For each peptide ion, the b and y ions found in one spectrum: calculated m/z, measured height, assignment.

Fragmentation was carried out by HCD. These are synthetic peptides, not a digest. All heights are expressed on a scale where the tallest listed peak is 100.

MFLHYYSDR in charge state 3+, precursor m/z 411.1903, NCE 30
175.119 25 y1
279.116 2 b2
290.146 2 y2
352.156 1 y5 2+
377.178 25 y3
420.685 96 y6 2+
477.227 14 y7 2+
529.259 1 b4
540.241 59 y4
550.762 15 y8 2+
703.305 100 y5
840.363 30 y6
953.448 1 y7

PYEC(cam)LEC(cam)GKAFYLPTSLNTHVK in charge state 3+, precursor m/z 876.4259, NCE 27
147.113 5 y1
261.123 9 b2
390.166 14 b3
498.777 31 y9 2+
550.197 7 b4
555.319 8 y10 2+
598.331 6 y5
604.757 9 b10 2+
663.281 10 b5
678.292 8 b11 2+
792.323 13 b6
798.447 10 y7
899.495 10 y8
952.354 7 b7
982.999 6 y17 2+
996.547 100 y9
1039.541 7 y18 2+
1109.631 15 y10
1119.556 10 y19 2+
1137.470 5 b9
1184.077 12 y20 2+
1272.695 8 y11
1631.723 12 b13

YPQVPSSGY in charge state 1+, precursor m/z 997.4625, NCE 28
182.081 2 y1
239.103 1 y2
261.123 5 b2
326.135 5 y3
389.182 36 b3
413.167 3 y4
488.250 71 b4
510.219 100 y5
585.303 2 b5
609.288 15 y6
672.335 3 b6
737.346 2 y7
759.367 4 b7
816.389 4 b8
834.399 9 y8

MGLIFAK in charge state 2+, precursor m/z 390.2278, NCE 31
147.113 41 y1
189.069 33 b2
218.150 68 y2
302.153 14 b3
365.218 100 y3
478.302 42 y4
591.386 21 y5
648.408 99 y6

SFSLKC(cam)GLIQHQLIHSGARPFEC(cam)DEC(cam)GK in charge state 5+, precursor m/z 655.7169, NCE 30
147.113 20 y1
204.134 27 y2
235.108 49 b2
322.140 21 b3
364.165 32 y3
435.224 5 b4
493.208 30 y4
550.565 27 y14 3+
588.319 5 b15 3+
617.330 5 b16 3+
636.332 8 b11 2+
636.337 8 b17 3+
668.640 10 y17 3+
700.361 27 b12 2+
713.298 31 y12 2+
714.327 65 y18 3+
723.349 5 b6
756.814 100 y13 2+
768.265 9 y6
780.371 21 b7
794.707 24 y20 3+
813.445 13 b14 2+
825.343 81 y14 2+
836.437 10 b22 3+
851.409 34 y22 3+
881.885 30 y15 2+
893.455 35 b8
897.308 5 y7
904.753 47 y23 3+
938.427 39 y16 2+
947.451 16 y24 3+
1002.457 23 y17 2+
1006.539 8 b9
1070.986 16 y18 2+
1134.598 6 b10

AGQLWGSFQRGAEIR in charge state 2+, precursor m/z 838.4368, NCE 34
129.066 12 b2
175.119 61 y1
257.124 83 b3
288.203 100 y2
370.208 19 b4
415.236 3 y7 2+
417.246 3 y3
488.770 2 y8 2+
532.286 3 y9 2+
545.304 23 y5
556.288 9 b5
560.797 5 y10 2+
613.309 4 b6
653.836 10 y11 2+
701.405 2 y6
710.378 10 y12 2+
774.408 4 y13 2+
802.918 5 y14 2+
1063.564 2 y9
1120.586 6 y10
1131.569 6 b10
1259.628 4 b12
1306.665 7 y11
1388.671 65 b13
1501.755 11 b14

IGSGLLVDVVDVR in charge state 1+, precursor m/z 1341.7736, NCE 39
171.113 1 b2
175.119 29 y1
258.145 4 b3
274.187 100 y2
315.166 13 b4
389.214 4 y3
428.250 11 b5
488.283 2 y4
541.334 3 b6
587.351 24 y5
640.403 1 b7
702.378 2 y6
755.430 3 b8
801.446 1 y7
914.531 1 y8

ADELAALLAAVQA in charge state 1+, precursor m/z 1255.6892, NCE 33
187.071 9 b2
218.114 9 y2
316.114 24 b3
317.182 5 y3
429.198 42 b4
459.256 1 y5
500.235 70 b5
571.272 100 b6
684.356 78 b7
797.440 27 b8
868.477 17 b9
939.515 4 b10

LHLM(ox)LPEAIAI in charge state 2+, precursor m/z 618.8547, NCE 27
132.102 15 y1
203.139 45 y2
251.150 1 b2
316.223 2 y3
361.207 3 b6 2+
364.234 2 b3
425.728 11 b7 2+
461.247 49 b8 2+
511.270 7 b4
517.789 16 b9 2+
553.307 7 b10 2+
613.356 2 y6
624.354 27 b5
726.440 1 y7
850.449 20 b7
921.486 100 b8
1034.570 44 b9
1105.607 13 b10

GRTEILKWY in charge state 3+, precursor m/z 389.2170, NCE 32
182.081 7 y1
214.130 12 b2
315.178 17 b3
368.160 20 y2
444.220 100 b4
496.255 11 y3
557.304 18 b5
609.340 6 y4
670.388 7 b6
798.483 4 b7